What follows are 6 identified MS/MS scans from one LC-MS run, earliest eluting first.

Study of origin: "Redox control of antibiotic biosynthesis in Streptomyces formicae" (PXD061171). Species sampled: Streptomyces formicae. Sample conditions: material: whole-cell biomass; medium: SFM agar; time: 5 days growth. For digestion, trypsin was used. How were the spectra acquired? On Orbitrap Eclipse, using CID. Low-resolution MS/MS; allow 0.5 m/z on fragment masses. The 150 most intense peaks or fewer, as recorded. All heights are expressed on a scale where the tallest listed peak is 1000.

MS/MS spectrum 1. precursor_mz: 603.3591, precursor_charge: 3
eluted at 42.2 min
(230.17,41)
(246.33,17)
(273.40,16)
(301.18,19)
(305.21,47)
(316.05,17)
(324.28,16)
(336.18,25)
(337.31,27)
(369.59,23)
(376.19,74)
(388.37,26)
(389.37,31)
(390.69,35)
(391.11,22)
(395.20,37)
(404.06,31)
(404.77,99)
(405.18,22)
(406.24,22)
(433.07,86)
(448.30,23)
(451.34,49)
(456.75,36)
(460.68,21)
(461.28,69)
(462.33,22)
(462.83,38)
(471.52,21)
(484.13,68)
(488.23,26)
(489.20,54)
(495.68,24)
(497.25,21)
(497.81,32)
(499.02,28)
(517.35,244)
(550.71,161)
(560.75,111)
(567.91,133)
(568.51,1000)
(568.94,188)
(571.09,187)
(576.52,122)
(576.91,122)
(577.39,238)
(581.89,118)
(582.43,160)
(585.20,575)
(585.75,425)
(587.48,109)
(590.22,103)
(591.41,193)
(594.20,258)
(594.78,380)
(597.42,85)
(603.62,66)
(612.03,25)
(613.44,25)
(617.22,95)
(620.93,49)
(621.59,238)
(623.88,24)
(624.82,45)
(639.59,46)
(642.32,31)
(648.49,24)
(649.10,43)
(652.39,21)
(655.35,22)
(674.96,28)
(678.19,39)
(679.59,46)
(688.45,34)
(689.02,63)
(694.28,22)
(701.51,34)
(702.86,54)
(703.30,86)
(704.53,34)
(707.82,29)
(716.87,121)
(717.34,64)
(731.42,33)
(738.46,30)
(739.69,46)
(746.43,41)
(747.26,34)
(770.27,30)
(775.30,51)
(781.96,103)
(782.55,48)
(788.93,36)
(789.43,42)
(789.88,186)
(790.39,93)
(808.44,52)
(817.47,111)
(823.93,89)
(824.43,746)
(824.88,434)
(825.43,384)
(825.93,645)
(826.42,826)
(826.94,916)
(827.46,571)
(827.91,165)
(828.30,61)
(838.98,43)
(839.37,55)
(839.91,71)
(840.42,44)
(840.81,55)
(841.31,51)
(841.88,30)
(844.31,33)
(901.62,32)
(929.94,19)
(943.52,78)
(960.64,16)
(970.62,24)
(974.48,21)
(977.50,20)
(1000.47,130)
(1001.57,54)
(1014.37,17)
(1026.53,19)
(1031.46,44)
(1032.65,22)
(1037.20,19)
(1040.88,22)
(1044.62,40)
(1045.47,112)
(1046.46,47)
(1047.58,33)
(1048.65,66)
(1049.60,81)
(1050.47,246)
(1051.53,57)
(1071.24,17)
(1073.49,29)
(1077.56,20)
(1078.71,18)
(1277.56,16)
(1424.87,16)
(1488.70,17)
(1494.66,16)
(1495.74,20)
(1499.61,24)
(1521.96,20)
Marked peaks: 617.22 y(7) | 688.45 y(8) +A | 775.30 y(9) +S | 388.37 y(9)(2+) | 943.52 y(11) +PA | 1000.47 y(12) +G | 716.87 y(13)(2+) +K[TMTpro] | 376.19 b(1) +[TMTpro]-A | 404.77 b(2)(2+) +K[TMTpro] | 517.35 b(5)(2+) +GPA | 560.75 b(6)(2+) +S | 703.30 b(10)(2+) | 781.96 b(12)(2+) +AS | 817.47 b(13)(2+) +A | 587.48 b(7)-H2O(2+) | 597.42 parent-H2O(3+) | 1001.57 y(12) iso1
Leading candidate: [TMTpro]-AK[TMTpro]GPASAGGVASAR
Match probability: 90%

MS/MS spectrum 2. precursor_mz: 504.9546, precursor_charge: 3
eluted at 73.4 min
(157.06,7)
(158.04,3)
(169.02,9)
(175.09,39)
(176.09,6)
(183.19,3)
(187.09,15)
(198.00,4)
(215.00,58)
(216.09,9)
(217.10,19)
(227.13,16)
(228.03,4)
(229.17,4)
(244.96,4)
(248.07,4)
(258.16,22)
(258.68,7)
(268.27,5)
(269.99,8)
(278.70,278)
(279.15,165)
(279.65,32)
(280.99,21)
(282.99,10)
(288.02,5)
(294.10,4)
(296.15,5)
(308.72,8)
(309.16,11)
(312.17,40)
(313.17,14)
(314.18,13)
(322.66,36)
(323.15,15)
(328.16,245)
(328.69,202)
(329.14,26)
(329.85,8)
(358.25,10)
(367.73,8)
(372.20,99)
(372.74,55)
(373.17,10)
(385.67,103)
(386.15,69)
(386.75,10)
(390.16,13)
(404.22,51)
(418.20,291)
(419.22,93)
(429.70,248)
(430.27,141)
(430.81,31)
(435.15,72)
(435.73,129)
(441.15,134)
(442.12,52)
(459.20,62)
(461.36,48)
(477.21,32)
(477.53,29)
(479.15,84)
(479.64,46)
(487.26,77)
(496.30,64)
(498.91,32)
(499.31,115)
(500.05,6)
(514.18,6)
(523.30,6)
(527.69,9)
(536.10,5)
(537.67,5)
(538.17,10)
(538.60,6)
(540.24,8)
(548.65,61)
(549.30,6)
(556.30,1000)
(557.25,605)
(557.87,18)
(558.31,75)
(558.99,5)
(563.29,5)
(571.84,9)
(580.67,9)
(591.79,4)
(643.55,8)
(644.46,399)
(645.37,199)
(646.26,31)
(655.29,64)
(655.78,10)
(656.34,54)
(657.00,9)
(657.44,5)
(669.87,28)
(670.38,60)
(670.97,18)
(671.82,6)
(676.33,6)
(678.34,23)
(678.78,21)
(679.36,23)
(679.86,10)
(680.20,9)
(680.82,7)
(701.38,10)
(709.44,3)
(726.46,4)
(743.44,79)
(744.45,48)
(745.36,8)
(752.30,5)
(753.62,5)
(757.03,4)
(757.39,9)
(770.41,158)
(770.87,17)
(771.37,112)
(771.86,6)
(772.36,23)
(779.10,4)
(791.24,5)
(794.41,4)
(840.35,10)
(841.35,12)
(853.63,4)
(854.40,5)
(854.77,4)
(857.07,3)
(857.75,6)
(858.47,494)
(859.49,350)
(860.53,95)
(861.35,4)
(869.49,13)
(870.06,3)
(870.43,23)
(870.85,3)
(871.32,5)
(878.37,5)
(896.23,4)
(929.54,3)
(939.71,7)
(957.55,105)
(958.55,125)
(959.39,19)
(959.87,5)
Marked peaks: 175.09 y(1) +R | 312.17 y(2) +H | 459.20 y(3) +F | 556.30 y(4) +P | 278.70 y(4)(2+) | 655.29 y(5) +V | 328.16 y(5)(2+) | 770.41 y(6) +D | 385.67 y(6)(2+) | 435.73 y(7)(2+) +V | 418.20 b(1) +[TMTpro]-L | 644.46 b(3) +PE | 743.44 b(4) +V | 372.20 b(4)(2+) | 858.47 b(5) +D | 429.70 b(5)(2+) | 957.55 b(6) +V | 479.15 b(6)(2+) | 669.87 b(9)(2+) +PFH | 441.15 y(3)-H2O | 487.26 a(2) | 499.31 parent-H2O(3+) | 419.22 b(1) iso1 | 442.12 y(3)-H2O iso1 | 645.37 b(3) iso1 | 744.45 b(4) iso1 | 859.49 b(5) iso1
Leading candidate: [TMTpro]-LPEVDVPFHR
Match probability: 99%

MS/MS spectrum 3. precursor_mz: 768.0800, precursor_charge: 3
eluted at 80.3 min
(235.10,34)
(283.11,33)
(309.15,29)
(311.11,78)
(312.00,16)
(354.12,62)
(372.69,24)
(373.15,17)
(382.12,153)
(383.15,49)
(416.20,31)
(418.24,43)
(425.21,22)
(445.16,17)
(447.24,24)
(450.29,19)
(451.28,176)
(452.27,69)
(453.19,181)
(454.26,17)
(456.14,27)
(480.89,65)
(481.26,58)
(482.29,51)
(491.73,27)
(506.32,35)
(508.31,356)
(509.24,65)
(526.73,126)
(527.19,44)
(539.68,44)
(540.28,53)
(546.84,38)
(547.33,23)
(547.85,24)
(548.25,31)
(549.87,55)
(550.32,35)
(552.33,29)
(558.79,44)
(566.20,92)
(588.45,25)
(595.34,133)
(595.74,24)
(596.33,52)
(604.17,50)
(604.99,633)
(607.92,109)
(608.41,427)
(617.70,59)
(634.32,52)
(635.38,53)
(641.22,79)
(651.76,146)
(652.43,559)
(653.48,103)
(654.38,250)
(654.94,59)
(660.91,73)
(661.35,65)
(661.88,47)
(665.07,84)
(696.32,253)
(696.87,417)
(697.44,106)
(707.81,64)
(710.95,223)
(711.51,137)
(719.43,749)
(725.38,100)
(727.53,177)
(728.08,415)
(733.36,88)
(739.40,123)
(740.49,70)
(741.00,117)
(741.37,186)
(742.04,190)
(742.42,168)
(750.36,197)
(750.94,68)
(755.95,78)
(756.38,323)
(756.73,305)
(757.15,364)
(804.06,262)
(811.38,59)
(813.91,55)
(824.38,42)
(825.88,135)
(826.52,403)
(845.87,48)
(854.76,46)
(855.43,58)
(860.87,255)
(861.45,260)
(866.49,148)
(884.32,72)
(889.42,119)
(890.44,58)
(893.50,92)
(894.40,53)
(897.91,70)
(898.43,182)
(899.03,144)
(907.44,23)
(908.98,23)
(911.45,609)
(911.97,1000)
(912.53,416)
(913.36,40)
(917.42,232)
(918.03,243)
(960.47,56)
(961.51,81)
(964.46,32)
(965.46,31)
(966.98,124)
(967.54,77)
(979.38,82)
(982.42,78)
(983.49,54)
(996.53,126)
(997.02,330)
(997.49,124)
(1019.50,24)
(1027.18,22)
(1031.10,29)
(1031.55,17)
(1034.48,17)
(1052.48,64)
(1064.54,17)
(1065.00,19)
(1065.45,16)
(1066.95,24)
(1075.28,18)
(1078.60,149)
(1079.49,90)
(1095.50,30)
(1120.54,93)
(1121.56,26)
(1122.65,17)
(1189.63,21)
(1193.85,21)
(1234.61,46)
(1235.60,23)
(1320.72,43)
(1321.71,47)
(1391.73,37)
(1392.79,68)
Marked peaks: 451.28 y(1) +K[TMTpro] | 508.31 y(2) +G | 595.34 y(3) +S | 652.43 y(4) +G | 739.40 y(5) +S | 911.45 y(7) +GD | 982.42 y(8) +A | 1095.50 y(9) +L | 757.15 y(13)(2+) | 418.24 b(1) +[TMTpro]-L | 588.45 b(3) +GI | 960.47 b(7) | 1120.54 b(8) +C[Carbamidomethyl] | 1320.72 b(10) +SL | 1391.73 b(11) +A | 696.87 b(11)(2+) | 725.38 b(12)(2+) +G | 825.88 b(14)(2+) +DS | 898.43 b(16)(2+) +GS | 893.50 y(7)-H2O | 1078.60 y(9)-NH3 | 917.42 b(17)-H2O(2+) | 452.27 y(1) iso1 | 509.24 y(2) iso1 | 653.48 y(4) iso1 | 740.49 y(5) iso1 | 894.40 y(7)-H2O iso1 | 983.49 y(8) iso1 | 1079.49 y(9)-NH3 iso1 | 1121.56 b(8) iso1
Leading candidate: [TMTpro]-LGIDSVAC[Carbamidomethyl]SLAGDSGSGK[TMTpro]
Match probability: 90%

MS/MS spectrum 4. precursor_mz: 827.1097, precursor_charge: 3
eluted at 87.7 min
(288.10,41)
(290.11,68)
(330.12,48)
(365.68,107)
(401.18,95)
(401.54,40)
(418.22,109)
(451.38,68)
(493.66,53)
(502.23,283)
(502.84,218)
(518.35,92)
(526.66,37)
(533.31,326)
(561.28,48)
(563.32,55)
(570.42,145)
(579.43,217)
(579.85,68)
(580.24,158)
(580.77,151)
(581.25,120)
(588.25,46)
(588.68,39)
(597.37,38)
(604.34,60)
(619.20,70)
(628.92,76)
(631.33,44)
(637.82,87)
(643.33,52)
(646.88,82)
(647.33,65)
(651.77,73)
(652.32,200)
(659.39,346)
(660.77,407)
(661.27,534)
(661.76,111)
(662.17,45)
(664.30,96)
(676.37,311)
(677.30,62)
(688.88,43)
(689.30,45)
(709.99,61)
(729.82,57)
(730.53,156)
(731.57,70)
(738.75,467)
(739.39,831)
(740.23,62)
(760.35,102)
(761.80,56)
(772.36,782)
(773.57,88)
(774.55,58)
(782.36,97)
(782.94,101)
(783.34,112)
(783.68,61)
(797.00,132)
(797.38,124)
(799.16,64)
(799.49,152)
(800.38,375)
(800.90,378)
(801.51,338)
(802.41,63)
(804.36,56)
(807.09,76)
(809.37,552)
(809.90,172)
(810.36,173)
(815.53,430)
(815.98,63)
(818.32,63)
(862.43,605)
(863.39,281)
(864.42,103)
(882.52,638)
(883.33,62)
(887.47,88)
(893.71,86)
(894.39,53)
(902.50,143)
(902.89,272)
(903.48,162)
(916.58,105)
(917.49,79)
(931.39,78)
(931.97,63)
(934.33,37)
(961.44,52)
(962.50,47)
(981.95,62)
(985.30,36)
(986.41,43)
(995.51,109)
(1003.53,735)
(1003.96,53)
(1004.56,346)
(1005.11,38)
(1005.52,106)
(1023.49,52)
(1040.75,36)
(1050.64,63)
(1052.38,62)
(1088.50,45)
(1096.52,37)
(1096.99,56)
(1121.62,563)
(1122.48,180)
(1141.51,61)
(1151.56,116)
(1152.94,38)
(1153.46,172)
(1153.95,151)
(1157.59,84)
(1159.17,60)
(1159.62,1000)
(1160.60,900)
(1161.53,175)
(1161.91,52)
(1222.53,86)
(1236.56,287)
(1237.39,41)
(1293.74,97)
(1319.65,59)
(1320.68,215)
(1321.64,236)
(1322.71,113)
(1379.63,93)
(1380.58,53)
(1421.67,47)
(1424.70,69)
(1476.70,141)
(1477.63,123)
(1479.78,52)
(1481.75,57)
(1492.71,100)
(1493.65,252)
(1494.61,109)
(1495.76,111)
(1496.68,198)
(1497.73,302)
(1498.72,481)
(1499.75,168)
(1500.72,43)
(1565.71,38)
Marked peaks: 288.10 y(2) +LR | 518.35 y(4) +TE | 676.37 y(6) +GT | 862.43 y(7) +W | 961.44 y(8) +V | 1159.62 y(10) +PT | 580.77 y(10)(2+) | 1379.63 y(12) +GY | 1476.70 y(13) +P | 738.75 y(13)(2+) | 782.36 y(14)(2+) +S | 659.39 b(4) | 730.53 b(5) +A | 916.58 b(7) +AD | 1003.53 b(8) +S | 1157.59 b(10) +PG | 579.43 b(10)(2+) | 1320.68 b(11) +Y | 661.27 b(11)(2+) | 760.35 b(13)(2+) +PT | 809.37 b(14)(2+) +V | 1096.52 b(19)(2+) | 800.38 b(14)-H2O(2+) | 893.71 b(15)-H2O(2+) | 570.42 b(3)-H2O or b(10)-H2O(2+) | 677.30 y(6) iso1 | 731.57 b(5) iso1 | 863.39 y(7) iso1 | 917.49 b(7) iso1 | 1160.60 y(10) iso1 | 1380.58 y(12) iso1 | 1477.63 y(13) iso1
Leading candidate: [TMTpro]-ALVAAADSPGYPTVWGTTELR
Match probability: 99%

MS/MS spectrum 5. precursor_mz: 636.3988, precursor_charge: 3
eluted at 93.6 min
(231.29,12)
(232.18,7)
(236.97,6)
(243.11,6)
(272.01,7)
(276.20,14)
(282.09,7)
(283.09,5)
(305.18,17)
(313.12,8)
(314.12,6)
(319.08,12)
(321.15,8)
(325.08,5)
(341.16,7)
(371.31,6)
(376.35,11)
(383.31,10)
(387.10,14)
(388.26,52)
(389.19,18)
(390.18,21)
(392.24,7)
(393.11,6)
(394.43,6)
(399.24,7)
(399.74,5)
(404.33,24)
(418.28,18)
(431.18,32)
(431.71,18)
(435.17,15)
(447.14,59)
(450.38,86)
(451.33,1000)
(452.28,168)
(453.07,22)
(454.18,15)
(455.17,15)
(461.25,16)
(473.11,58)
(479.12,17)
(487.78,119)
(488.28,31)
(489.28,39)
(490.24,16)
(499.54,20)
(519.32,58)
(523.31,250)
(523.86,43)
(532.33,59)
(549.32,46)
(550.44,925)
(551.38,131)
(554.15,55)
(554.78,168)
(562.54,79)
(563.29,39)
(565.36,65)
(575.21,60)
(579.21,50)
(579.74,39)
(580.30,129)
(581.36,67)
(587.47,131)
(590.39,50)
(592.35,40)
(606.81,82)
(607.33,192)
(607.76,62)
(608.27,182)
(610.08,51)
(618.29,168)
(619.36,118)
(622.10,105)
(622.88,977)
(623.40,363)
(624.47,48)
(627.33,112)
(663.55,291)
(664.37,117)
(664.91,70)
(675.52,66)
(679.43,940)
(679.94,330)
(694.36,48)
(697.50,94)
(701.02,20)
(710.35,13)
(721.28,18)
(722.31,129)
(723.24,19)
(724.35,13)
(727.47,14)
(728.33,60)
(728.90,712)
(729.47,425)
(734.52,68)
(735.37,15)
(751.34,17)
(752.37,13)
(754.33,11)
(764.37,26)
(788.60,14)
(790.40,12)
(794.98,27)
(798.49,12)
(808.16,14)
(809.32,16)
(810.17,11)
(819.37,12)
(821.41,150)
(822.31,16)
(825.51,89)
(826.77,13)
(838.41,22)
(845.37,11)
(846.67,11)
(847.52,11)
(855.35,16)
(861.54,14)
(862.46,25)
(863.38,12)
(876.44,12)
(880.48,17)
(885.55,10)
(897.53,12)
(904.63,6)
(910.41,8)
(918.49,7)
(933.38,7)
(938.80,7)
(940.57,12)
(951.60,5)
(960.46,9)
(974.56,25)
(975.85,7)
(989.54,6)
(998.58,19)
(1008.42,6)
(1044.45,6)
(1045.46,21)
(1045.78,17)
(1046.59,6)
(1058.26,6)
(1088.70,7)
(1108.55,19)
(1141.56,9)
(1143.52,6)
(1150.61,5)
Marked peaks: 451.33 y(1) +K[TMTpro] | 550.44 y(2) +V | 663.55 y(3) +I | 734.52 y(4) +A | 862.46 y(5) +Q | 675.52 b(4) | 974.56 b(7) +EGL | 487.78 b(7)(2+) | 523.31 b(8)(2+) +A | 587.47 b(9)(2+) +Q | 622.88 b(10)(2+) +A | 679.43 b(11)(2+) +I | 728.90 b(12)(2+) +V | 452.28 y(1) iso1 | 551.38 y(2) iso1 | 664.37 y(3) iso1 | 735.37 y(4) iso1 | 863.38 y(5) iso1
Leading candidate: [TMTpro]-TAVVEGLAQAIVK[TMTpro]
Match probability: 99%

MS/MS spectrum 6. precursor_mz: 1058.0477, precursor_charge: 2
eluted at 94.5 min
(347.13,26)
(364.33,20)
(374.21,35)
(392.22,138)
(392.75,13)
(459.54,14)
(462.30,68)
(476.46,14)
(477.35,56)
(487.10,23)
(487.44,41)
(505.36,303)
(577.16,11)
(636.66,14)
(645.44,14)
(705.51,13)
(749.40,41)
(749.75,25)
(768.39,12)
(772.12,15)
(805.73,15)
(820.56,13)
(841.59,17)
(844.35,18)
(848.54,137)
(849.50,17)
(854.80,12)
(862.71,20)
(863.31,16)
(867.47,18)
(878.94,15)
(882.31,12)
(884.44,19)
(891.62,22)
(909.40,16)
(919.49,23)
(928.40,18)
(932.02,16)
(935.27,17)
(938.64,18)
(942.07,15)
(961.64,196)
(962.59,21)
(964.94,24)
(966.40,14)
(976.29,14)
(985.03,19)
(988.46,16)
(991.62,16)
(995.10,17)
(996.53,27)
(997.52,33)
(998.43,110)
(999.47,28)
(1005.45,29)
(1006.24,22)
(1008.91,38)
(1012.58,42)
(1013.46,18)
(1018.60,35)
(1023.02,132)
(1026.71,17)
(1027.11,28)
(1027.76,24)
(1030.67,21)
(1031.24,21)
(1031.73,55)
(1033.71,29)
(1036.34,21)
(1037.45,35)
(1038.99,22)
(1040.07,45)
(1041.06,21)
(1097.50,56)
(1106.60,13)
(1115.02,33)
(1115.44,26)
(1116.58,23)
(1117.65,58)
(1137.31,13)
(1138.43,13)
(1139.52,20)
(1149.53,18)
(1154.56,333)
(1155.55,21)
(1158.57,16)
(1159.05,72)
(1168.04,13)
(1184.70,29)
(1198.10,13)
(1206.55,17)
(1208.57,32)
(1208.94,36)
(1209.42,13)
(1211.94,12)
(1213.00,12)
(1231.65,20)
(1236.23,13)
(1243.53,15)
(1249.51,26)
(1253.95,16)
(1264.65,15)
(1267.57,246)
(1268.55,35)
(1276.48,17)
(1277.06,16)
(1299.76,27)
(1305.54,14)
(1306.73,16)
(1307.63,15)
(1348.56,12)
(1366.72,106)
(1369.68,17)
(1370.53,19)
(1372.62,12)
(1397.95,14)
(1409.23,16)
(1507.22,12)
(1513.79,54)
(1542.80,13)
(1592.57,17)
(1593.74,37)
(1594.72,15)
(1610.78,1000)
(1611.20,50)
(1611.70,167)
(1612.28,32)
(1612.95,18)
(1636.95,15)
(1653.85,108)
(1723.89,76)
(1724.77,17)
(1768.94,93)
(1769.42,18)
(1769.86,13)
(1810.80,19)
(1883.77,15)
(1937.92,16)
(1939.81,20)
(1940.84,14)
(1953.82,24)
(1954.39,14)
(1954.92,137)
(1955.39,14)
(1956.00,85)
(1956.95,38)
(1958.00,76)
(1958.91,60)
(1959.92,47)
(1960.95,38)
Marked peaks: 347.13 y(3) +ATR | 462.30 y(4) +D | 998.43 y(8) | 1097.50 y(9) +V | 1154.56 y(10) +G | 1267.57 y(11) +I | 1366.72 y(12) +V | 1513.79 y(13) +F | 1610.78 y(14) +P | 1723.89 y(15) +I | 392.22 b(1) +[TMTpro]-S | 505.36 b(2) +I | 749.40 b(4) +PF | 848.54 b(5) +V | 961.64 b(6) +I | 1018.60 b(7) +G | 1117.65 b(8) +V | 1231.65 b(9) +N | 1653.85 b(12) +C[Carbamidomethyl]FD | 1768.94 b(13) +D | 1249.51 y(11)-H2O | 1593.74 y(14)-NH3 | 487.44 b(2)-H2O | 364.33 a(1) | 477.35 a(2) | 849.50 b(5) iso1 | 962.59 b(6) iso1 | 999.47 y(8) iso1 | 1155.55 y(10) iso1 | 1268.55 y(11) iso1 | 1594.72 y(14)-NH3 iso1 | 1724.77 y(15) iso1
Leading candidate: [TMTpro]-SIPFVIGVNC[Carbamidomethyl]FDDATR
Match probability: 99%